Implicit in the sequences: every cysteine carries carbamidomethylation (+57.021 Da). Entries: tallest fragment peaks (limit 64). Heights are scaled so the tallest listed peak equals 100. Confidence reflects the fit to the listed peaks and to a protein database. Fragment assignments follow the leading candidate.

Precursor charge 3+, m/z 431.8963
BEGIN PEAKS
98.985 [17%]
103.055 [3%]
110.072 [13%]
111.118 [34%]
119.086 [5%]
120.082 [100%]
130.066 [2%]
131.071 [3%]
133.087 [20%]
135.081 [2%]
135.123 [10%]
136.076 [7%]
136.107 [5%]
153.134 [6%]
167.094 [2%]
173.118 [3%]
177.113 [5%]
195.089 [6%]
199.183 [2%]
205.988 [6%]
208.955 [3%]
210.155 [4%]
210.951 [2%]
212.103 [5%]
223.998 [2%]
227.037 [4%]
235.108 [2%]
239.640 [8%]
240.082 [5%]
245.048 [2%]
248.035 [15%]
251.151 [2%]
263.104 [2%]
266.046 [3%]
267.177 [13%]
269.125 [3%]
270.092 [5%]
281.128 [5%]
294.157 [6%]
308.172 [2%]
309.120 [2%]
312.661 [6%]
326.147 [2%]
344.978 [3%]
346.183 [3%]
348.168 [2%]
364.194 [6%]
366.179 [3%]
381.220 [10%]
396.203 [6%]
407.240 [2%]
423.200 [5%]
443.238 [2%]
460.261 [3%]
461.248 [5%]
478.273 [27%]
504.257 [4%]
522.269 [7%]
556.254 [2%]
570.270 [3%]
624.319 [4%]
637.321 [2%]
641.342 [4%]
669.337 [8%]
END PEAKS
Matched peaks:
y1 +K(+6)	153.13
y2 +G	210.16
y3 +G	267.18
y4 +N	381.22
y5 +P	478.27
y5^2	239.64
b3 +VGH	294.16
b4 +L	407.24
b5 +D	522.27
b6 +F	669.34
y1-H2O	135.12
y1-NH3	136.11
y4-NH3	364.19
y5-NH3	461.25
b5-H2O	504.26
a6	641.34
int(GH-CO)	167.09
int(GH)	195.09
int(PN)	212.10
int(DF-CO)	235.11
int(HL)	251.15
int(DF)	263.10
int(PNG)	269.13
int(GHL)	308.17
int(PNGG)	326.15
int(HLD)	366.18
int(GHLD)	423.20
imm. H	110.07
imm. F	120.08
Putative peptide: VGHLDFFPNGGK(+6)
Match probability: 99%
Calculated monoisotopic mass: 1292.6609 Da
Matched intensity: 58%
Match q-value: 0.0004
Neutral mass: 1292.667 Da
Order taken from the database: V1-H3

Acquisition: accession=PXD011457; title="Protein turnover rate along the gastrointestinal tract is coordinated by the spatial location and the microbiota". The material is from Mus musculus. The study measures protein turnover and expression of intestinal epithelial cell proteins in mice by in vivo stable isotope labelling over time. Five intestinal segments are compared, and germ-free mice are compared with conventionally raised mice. Enzymatic digestion was performed using trypsin. Fragmentation | HCD.